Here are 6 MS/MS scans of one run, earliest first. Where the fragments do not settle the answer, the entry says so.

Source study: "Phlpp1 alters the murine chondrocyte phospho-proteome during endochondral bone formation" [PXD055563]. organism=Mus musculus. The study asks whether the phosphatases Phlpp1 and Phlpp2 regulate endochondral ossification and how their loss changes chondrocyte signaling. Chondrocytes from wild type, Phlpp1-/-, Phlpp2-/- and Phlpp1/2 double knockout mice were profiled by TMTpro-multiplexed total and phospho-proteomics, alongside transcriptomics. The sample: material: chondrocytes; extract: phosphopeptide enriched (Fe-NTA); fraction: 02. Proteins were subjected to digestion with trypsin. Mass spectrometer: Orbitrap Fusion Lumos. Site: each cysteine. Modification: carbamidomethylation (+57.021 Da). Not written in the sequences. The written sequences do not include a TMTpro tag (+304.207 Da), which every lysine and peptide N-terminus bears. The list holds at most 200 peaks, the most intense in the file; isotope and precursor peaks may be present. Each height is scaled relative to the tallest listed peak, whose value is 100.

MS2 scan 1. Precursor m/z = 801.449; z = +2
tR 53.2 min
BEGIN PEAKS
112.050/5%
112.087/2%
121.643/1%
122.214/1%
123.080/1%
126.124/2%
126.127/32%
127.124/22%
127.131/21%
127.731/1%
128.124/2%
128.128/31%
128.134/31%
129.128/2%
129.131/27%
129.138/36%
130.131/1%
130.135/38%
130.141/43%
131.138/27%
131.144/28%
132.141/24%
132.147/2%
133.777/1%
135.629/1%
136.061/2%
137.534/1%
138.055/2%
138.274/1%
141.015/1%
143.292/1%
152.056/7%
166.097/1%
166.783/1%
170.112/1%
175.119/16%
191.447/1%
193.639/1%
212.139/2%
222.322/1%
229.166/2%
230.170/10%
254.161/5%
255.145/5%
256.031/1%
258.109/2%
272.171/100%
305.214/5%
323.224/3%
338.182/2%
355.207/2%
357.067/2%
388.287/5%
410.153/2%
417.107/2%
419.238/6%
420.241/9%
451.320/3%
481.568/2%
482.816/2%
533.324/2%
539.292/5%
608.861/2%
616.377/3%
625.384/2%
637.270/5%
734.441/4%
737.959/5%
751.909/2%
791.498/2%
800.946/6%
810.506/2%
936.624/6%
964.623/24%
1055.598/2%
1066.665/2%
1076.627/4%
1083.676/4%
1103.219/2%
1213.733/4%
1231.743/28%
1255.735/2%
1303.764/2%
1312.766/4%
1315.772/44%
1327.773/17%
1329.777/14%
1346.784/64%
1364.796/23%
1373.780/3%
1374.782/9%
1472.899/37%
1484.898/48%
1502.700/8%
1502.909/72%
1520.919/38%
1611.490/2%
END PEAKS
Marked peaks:
ion	m/z
y1	175.119
y2	272.171
y5	637.270
b1	420.241
b2	533.324
y2-H2O	254.161
y2-NH3	255.145
y3-H3PO4	355.207
y5-H3PO4	539.292
Imm-R-NH3	112.087
intact tag	305.214
tag reporter	126.124
tag reporter	126.127
tag reporter	127.124
tag reporter	127.131
tag reporter	128.124
tag reporter	128.128
tag reporter	128.134
tag reporter	129.128
tag reporter	129.131
tag reporter	129.138
tag reporter	130.131
tag reporter	130.135
tag reporter	130.141
tag reporter	131.138
tag reporter	131.144
tag reporter	132.141
tag reporter	132.147
Sequence: DLKPST[Phospho]PR - probable

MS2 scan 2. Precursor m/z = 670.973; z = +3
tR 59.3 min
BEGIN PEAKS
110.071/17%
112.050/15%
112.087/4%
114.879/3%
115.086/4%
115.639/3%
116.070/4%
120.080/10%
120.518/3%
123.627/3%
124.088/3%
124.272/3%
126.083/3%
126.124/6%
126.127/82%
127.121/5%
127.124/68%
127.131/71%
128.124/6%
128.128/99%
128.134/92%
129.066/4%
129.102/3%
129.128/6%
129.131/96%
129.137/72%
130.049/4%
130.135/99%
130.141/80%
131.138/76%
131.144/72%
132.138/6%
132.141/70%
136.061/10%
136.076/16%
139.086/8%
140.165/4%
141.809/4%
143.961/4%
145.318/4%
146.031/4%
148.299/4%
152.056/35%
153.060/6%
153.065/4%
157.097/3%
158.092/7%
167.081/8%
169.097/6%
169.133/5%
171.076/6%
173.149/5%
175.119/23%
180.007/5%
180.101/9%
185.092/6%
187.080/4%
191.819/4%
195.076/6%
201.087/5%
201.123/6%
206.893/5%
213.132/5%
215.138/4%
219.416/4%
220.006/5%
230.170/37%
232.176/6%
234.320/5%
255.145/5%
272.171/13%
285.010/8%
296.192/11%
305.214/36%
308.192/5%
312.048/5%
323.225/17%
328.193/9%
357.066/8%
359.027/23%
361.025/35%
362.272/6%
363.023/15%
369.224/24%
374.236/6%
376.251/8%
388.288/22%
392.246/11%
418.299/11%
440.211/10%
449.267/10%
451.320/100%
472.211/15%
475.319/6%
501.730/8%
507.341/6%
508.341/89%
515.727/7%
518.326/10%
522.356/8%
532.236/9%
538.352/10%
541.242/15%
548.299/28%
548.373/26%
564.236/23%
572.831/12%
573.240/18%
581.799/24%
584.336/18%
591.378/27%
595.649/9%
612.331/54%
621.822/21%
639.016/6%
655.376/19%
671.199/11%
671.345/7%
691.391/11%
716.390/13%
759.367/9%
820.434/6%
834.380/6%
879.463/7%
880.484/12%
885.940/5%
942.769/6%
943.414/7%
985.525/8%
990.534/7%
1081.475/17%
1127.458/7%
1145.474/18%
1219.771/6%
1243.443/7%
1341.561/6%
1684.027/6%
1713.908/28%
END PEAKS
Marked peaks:
ion	m/z
y1	451.320
y2	508.341
y3	655.376
y3++	328.193
b1	392.246
b2	449.267
b3	612.331
b4	759.367
b8	1243.443
y3-CH4SO	591.378
y3-CH4SO++	296.192
b6-H3PO4	943.414
b8-H3PO4	1145.474
a3	584.336
Imm-Y	136.076
intact tag	305.214
tag reporter	126.124
tag reporter	126.127
tag reporter	127.121
tag reporter	127.124
tag reporter	127.131
tag reporter	128.124
tag reporter	128.128
tag reporter	128.134
tag reporter	129.128
tag reporter	129.131
tag reporter	129.137
tag reporter	130.135
tag reporter	130.141
tag reporter	131.138
tag reporter	131.144
tag reporter	132.138
tag reporter	132.141
Sequence: SGYM[Oxidation]S[Phospho]DSDLM[Oxidation]GK - probable

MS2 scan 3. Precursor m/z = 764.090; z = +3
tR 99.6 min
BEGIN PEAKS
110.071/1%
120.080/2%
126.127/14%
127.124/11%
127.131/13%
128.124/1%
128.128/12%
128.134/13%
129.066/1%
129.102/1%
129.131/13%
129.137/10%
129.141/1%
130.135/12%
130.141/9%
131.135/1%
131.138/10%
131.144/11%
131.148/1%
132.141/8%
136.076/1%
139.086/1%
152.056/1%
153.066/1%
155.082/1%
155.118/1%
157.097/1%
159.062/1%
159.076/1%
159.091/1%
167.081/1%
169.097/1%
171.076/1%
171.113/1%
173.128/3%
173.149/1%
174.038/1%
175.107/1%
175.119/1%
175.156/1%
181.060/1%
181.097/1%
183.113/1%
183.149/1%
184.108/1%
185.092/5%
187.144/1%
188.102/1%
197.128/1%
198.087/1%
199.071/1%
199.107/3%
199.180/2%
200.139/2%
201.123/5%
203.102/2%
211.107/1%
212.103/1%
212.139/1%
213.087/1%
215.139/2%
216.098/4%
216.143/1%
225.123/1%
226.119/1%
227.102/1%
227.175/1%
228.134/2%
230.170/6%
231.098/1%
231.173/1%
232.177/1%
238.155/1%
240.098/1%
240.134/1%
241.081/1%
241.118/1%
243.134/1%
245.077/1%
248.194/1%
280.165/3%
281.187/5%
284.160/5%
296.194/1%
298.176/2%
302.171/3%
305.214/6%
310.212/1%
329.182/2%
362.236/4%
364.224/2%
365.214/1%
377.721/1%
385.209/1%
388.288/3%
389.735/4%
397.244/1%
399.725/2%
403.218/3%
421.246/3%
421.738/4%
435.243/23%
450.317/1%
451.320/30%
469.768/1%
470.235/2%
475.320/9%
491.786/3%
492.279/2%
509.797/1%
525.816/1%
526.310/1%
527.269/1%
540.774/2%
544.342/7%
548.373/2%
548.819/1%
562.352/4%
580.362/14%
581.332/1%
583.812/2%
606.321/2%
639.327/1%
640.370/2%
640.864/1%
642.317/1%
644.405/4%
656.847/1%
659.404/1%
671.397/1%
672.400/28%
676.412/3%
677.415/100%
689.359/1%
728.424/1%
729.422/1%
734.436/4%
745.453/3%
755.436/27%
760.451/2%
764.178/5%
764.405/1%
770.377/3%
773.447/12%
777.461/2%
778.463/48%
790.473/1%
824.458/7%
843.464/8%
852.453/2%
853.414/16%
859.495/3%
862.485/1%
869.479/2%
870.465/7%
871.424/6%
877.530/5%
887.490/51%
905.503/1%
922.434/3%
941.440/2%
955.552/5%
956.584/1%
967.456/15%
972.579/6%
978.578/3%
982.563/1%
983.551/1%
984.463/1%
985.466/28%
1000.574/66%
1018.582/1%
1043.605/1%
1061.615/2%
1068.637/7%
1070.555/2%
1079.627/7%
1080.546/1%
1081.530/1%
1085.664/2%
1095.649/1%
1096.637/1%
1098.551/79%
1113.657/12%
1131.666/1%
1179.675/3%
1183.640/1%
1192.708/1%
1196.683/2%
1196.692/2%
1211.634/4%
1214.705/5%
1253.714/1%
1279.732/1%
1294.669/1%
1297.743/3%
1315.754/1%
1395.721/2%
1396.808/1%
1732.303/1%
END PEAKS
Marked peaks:
ion	m/z
y1	451.320
y2	580.362
y3	677.415
y4	778.463
y4++	389.735
y5	877.530
y6	978.578
y7	1079.627
y8	1192.708
b1	362.236
b2	475.320
b3	642.317
b4	770.377
b5	871.424
b6	985.466
b7	1098.551
b8	1211.634
y2-H2O	562.352
y3-H2O	659.404
y4-H2O	760.451
y7-H2O	1061.615
b3-H3PO4	544.342
b4-H3PO4	672.400
b5-H3PO4	773.447
b5-H2O	853.414
b6-H3PO4	887.490
b6-H2O	967.456
b7-H3PO4	1000.574
b7-H2O	1080.546
b7-NH3	1081.530
b8-H3PO4	1113.657
b9-H3PO4	1214.705
b9-H2O	1294.669
b10-H3PO4	1315.754
b10-H2O	1395.721
a7	1070.555
a8	1183.640
internal TP-CO	171.113
internal TV-CO	173.128
internal TT-CO	175.107
internal TP-H2O	181.097
internal TV-H2O	183.113
internal TT-H2O	185.092
internal IT-CO	187.144
internal TN-CO	188.102
internal IT-H2O	197.128
internal TN-H2O	198.087
internal TP	199.107
internal LI-CO	199.180
internal NL-CO	200.139
internal TV	201.123
internal TT	203.102
internal IT	215.139
internal TN	216.098
internal PE	227.102
internal LI	227.175
internal NL	228.134
internal VTP-H2O	280.165
internal TTV-H2O	284.160
internal VTP	298.176
internal TTV	302.171
internal TNL	329.182
internal TTVT	403.218
intact tag	305.214
tag reporter	126.127
tag reporter	127.124
tag reporter	127.131
tag reporter	128.124
tag reporter	128.128
tag reporter	128.134
tag reporter	129.131
tag reporter	129.137
tag reporter	129.141
tag reporter	130.135
tag reporter	130.141
tag reporter	131.135
tag reporter	131.138
tag reporter	131.144
tag reporter	131.148
tag reporter	132.141
internal IT isotope	216.143
Sequence: GIS[Phospho]QTNLITTVTPEK - secure

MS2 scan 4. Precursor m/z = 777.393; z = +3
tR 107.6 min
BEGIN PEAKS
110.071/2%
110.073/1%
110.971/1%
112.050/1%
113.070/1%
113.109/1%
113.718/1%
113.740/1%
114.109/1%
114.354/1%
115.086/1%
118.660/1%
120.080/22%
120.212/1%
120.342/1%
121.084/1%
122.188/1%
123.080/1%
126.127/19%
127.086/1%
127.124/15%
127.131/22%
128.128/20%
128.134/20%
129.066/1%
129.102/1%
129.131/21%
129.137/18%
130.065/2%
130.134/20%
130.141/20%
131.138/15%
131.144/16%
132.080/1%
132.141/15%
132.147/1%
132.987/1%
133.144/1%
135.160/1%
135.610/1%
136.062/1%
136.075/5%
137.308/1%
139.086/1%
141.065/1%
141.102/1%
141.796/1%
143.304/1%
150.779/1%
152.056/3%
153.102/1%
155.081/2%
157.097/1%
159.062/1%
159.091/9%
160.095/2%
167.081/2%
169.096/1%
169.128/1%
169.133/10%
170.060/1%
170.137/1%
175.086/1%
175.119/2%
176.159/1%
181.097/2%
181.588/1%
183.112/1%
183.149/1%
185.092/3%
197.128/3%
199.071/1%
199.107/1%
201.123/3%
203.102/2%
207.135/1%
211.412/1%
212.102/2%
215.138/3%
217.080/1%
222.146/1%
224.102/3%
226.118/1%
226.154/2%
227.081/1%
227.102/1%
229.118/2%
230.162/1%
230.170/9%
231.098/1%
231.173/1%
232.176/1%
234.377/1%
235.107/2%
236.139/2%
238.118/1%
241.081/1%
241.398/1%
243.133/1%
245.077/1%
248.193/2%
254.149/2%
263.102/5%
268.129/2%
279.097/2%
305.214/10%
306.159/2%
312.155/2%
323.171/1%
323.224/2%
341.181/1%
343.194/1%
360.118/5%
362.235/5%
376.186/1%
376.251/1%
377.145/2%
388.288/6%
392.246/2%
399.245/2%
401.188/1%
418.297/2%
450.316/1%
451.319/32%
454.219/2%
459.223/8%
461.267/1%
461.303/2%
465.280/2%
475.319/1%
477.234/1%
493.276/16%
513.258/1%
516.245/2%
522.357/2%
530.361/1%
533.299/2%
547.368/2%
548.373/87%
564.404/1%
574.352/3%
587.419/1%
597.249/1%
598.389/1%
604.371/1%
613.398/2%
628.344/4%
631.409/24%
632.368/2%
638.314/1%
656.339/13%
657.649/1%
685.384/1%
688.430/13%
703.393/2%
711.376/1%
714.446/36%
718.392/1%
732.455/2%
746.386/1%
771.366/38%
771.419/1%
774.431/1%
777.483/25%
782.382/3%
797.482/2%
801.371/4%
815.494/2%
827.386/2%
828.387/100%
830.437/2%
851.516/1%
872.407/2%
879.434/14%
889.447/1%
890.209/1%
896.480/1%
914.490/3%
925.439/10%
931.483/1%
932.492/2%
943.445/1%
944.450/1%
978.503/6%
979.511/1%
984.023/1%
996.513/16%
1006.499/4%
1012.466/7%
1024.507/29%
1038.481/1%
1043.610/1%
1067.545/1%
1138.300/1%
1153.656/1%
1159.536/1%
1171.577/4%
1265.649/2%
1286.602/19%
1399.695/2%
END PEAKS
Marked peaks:
ion	m/z
y1	451.319
y2	548.373
y4	830.437
y5	931.483
b1	362.235
b2	493.276
b3	656.339
b4	771.366
b5	828.387
b6	925.439
b7	1024.507
b8	1171.577
b9	1286.602
b10	1399.695
y2-H2O	530.361
y3-H3PO4	631.409
y3-H2O	711.376
y4-H3PO4	732.455
b7-H2O	1006.499
a2	465.280
a3	628.344
a7	996.513
internal GP-CO	127.086
internal GP	155.081
internal PV-CO	169.133
internal TT-H2O	185.092
internal PV	197.128
internal DL-CO	201.123
internal TT	203.102
internal LT	215.138
internal DL	229.118
internal FD-CO	235.107
internal GPV	254.149
internal FD	263.102
internal YD	279.097
internal FDL	376.186
internal PVFD	459.223
internal FDLT	477.234
Imm-F	120.080
Imm-Y	136.075
intact tag	305.214
tag reporter	126.127
tag reporter	127.124
tag reporter	127.131
tag reporter	128.128
tag reporter	128.134
tag reporter	129.131
tag reporter	129.137
tag reporter	130.134
tag reporter	130.141
tag reporter	131.138
tag reporter	131.144
tag reporter	132.141
tag reporter	132.147
tag reporter	133.144
tag reporter	135.160
Imm-F isotope	121.084
internal PV-CO isotope	170.137
Sequence: GMYDGPVFDLTTT[Phospho]PK - probable

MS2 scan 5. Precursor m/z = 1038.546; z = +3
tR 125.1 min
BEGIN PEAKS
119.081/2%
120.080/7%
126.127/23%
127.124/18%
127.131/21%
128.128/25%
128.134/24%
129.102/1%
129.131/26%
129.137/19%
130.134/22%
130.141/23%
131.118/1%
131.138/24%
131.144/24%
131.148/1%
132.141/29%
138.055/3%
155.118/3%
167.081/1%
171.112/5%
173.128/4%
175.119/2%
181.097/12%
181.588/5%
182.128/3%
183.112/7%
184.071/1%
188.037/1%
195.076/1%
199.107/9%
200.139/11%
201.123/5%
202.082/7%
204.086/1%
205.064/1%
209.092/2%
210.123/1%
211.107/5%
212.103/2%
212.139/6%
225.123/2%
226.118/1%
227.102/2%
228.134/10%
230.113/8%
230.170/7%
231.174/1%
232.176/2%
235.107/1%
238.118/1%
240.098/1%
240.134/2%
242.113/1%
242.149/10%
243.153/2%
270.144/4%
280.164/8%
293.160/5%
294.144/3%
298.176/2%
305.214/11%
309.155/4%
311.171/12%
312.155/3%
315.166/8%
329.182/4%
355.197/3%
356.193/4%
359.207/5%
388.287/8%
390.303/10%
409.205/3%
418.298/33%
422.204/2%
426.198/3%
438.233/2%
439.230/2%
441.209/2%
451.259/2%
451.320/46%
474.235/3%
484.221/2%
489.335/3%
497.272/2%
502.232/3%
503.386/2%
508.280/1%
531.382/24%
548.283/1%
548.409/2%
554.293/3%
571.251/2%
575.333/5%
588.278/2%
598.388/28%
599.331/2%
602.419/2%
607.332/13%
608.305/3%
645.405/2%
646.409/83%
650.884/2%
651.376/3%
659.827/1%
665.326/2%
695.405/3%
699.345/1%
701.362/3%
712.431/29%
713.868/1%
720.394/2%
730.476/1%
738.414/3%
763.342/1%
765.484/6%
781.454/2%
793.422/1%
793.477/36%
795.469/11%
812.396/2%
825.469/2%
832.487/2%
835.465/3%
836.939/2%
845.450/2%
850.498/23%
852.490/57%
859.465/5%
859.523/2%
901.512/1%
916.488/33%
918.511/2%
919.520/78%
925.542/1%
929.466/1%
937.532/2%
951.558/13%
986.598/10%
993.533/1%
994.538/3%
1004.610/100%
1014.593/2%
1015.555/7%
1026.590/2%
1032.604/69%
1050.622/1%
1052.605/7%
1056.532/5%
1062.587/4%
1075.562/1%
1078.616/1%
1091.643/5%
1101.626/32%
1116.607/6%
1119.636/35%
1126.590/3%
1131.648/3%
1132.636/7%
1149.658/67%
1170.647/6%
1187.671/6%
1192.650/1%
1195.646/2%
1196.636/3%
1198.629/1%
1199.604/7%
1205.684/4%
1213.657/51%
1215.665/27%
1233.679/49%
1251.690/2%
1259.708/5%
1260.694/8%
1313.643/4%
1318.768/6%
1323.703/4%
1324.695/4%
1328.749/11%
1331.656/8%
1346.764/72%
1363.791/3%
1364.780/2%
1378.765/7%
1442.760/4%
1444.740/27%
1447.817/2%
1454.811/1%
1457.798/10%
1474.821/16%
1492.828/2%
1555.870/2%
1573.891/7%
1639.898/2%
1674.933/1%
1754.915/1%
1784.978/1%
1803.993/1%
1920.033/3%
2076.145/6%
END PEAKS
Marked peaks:
ion	m/z
y1	451.320
y2	598.388
y3	712.431
y4	859.465
y5	916.488
y6	1015.555
y6++	508.280
y7	1116.607
y8	1213.657
y8++	607.332
y10	1442.760
b1	418.298
b2	531.382
b3	646.409
b4	793.477
b5	850.498
b9	1331.656
b10	1444.740
y3-NH3	695.405
y4-CH4SO	795.469
y5-CH4SO	852.490
y6-CH4SO	951.558
y7-CH4SO	1052.605
y8-CH4SO	1149.658
y8-H2O	1195.646
y8-NH3	1196.636
y8-CH4SO++	575.333
y9-H2O	1323.703
y10-CH4SO	1378.765
b5-H2O	832.487
b6-H3PO4	919.520
b7-H3PO4	1032.604
b8-H3PO4	1119.636
b8-H2O	1199.604
b9-H3PO4	1233.679
b9-H2O	1313.643
b10-H3PO4	1346.764
b11-H3PO4	1474.821
b12-H3PO4	1573.891
b13-H3PO4	1674.933
b13-H2O	1754.915
a1	390.303
a2	503.386
a4	765.484
internal PT-CO	171.112
internal LS-CO	173.128
internal PT-H2O	181.097
internal LS-H2O	183.112
internal SN-H2O	184.071
internal PT	199.107
internal NL-CO	200.139
internal LS	201.123
internal SN	202.082
internal GM[Oxidation]	205.064
internal TQ-H2O	212.103
internal QP	226.118
internal NL	228.134
internal TQ	230.113
internal LQ	242.149
internal PTV-H2O	280.164
internal PTV	298.176
internal QVT-H2O	311.171
internal LSN	315.166
internal QVT	329.182
internal PTVG	355.197
internal NLQ	356.193
internal PTVGM[Oxidation]	502.232
Imm-F	120.080
intact tag	305.214
tag reporter	126.127
tag reporter	127.124
tag reporter	127.131
tag reporter	128.128
tag reporter	128.134
tag reporter	129.131
tag reporter	129.137
tag reporter	130.134
tag reporter	130.141
tag reporter	131.138
tag reporter	131.144
tag reporter	131.148
tag reporter	132.141
internal LQ isotope	243.153
Sequence: LLDFGS[Phospho]LSNLQVTQPTVGM[Oxidation]NFK - secure

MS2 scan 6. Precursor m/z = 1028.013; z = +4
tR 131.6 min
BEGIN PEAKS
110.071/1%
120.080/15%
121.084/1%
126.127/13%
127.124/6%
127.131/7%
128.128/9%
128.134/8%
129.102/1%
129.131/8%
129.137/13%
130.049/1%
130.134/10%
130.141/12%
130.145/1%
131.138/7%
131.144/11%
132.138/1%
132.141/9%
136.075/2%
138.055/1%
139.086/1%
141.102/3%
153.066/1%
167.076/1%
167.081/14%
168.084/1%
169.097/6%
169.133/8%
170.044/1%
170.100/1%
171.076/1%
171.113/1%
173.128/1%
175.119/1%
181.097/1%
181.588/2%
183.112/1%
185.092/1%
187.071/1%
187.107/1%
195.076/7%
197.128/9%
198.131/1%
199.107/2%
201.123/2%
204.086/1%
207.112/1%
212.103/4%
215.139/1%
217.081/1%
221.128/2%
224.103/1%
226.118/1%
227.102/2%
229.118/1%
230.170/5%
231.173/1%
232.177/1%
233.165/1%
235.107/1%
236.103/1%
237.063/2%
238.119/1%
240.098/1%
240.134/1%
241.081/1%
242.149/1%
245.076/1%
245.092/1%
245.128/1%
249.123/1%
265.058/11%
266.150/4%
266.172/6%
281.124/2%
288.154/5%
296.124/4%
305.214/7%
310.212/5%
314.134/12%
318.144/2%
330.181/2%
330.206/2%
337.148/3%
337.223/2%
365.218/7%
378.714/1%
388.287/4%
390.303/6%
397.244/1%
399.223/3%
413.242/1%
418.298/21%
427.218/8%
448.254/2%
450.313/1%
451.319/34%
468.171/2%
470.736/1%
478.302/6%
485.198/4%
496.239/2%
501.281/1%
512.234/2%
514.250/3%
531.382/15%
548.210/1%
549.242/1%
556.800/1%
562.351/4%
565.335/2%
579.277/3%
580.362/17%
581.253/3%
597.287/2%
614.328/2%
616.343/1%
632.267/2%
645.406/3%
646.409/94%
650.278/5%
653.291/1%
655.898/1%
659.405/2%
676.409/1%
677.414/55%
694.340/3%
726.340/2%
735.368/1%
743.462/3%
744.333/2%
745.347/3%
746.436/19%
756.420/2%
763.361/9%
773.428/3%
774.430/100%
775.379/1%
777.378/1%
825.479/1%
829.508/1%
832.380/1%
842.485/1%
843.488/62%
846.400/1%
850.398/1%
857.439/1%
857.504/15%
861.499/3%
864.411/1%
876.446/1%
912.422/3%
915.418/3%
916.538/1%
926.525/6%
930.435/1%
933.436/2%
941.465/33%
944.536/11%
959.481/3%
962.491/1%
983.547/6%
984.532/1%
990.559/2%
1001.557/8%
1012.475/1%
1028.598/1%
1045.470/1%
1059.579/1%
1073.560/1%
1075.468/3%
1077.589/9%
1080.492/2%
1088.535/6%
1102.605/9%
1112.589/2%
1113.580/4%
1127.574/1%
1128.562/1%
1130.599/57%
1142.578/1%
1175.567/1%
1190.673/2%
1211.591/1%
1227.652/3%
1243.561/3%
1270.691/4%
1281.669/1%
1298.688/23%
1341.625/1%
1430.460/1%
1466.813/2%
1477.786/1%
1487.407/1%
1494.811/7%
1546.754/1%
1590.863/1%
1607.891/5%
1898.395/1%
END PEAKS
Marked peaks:
ion	m/z
y1	451.319
y2	580.362
y3	677.414
y5	941.465
y6	1088.535
y7	1175.567
b1	418.298
b2	531.382
b3	646.409
b4	743.462
b5	857.504
b6	944.536
b7	1001.557
b8	1130.599
b9	1227.652
b10	1298.688
b12	1494.811
b13	1607.891
y2-H2O	562.351
y3-H2O	659.405
y3-H2O++	330.206
y4-H3PO4	746.436
y5-H3PO4	843.488
y6-H3PO4	990.559
y7-H3PO4	1077.589
y7-H2O++	579.277
y8-H3PO4	1190.673
b6-H2O	926.525
b7-H2O	983.547
b7-NH3	984.532
b8-H2O	1112.589
b8-NH3	1113.580
b10-NH3	1281.669
b12-NH3	1477.786
b13-NH3	1590.863
a1	390.303
a5	829.508
a6	916.538
a8	1102.605
a10	1270.691
a12	1466.813
internal PA-CO	141.102
internal PA	169.097
internal PV-CO	169.133
internal PT-CO	171.113
internal LS-CO	173.128
internal PT-H2O	181.097
internal LS-H2O	183.112
internal GE	187.071
internal PV	197.128
internal PT	199.107
internal LS	201.123
internal SF-CO	207.112
internal PN	212.103
internal TD	217.081
internal TF-CO	221.128
internal EP	227.102
internal LD	229.118
internal SF	235.107
internal S[Phospho]P-CO	237.063
internal FP	245.128
internal TF	249.123
internal S[Phospho]P	265.058
internal PAP	266.150
internal PTD-H2O	296.124
internal PVL	310.212
internal PTD	314.134
internal PAPV	365.218
internal PVLS	397.244
internal PTDL	427.218
internal PAPVL	478.302
internal PNSGE	485.198
internal PTPTD	512.234
internal PTDLS	514.250
internal PAPVLS	565.335
Imm-F	120.080
intact tag	305.214
tag reporter	126.127
tag reporter	127.124
tag reporter	127.131
tag reporter	128.128
tag reporter	128.134
tag reporter	129.131
tag reporter	129.137
tag reporter	130.134
tag reporter	130.141
tag reporter	130.145
tag reporter	131.138
tag reporter	131.144
tag reporter	132.138
tag reporter	132.141
Imm-F isotope	121.084
internal PA isotope	170.100
internal PV isotope	198.131
Sequence: ILDPNSGEPAPVLSS[Phospho]PTPTDLSTFLSFPS[Phospho]PEK - uncertain; ILDPNSGEPAPVLSSPT[Phospho]PTDLSTFLSFPS[Phospho]PEK - outside chance; ILDPNSGEPAPVLSSPTPTDLS[Phospho]TFLSFPS[Phospho]PEK - outside chance; ILDPNSGEPAPVLS[Phospho]SPTPTDLSTFLSFPS[Phospho]PEK - outside chance